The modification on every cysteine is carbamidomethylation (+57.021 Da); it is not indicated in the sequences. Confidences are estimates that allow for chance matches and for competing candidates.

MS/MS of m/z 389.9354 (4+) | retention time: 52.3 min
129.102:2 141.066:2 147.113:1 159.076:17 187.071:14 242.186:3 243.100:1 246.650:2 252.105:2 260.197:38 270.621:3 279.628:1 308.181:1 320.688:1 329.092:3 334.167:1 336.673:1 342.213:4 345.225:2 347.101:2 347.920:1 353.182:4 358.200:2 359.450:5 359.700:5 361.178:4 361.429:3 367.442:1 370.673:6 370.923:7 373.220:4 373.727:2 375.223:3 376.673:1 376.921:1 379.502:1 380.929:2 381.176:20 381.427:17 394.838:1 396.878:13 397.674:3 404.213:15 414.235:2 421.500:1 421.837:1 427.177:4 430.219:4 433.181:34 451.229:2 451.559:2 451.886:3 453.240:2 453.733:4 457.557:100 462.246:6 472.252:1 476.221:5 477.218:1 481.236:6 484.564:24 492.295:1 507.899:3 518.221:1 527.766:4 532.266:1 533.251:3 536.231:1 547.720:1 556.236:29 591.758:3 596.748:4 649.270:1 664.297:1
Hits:
1. DACRMQKYEDIK - 99%
Modified residues: only the fixed ones | Chemical formula: C64H105N19O22S2 | Share of listed intensity explained: 57% | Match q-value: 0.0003 | Protein: Neuronal membrane glycoprotein M6-a (Gpm6a, P35802) | Residues: 244-255 | Precursor neutral mass: 1555.712 Da | Order taken from the database: Q6-K7, Y8-E9
Assigned peaks: 129.102 y1-H2O | 147.113 y1 | 159.076 a2 | 187.071 b2 | 242.186 y2-H2O | 243.100 b4-H2O^2 | 252.105 b4^2 | 260.197 y2 | 329.092 b3-H2O | 334.167 y5^2 | 347.101 b3 | 358.200 y3-NH3 | 361.178 y11^4 | 361.429 y11^4 13C | 375.223 y3 | 394.838 b9^3 | 404.213 y9^3 | 433.181 b10^3 | 453.240 y7-H2O^2 | 453.733 y7-NH3^2 | 457.557 y10^3 | 462.246 y7^2 | 481.236 y11^3 | 527.766 y8^2 | 591.758 b9^2 | 649.270 b10^2

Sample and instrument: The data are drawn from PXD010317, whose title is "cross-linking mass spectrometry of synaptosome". Taxon: Mus musculus. Recorded for this sample: run type: fraction series; strain: C57BL/6; material: hippocampus; extract: synaptosome fraction; treatment: DSSO cross-linking; fraction: SCX fraction 19. The digest was prepared with trypsin. These are CID spectra acquired on LTQ Orbitrap Elite.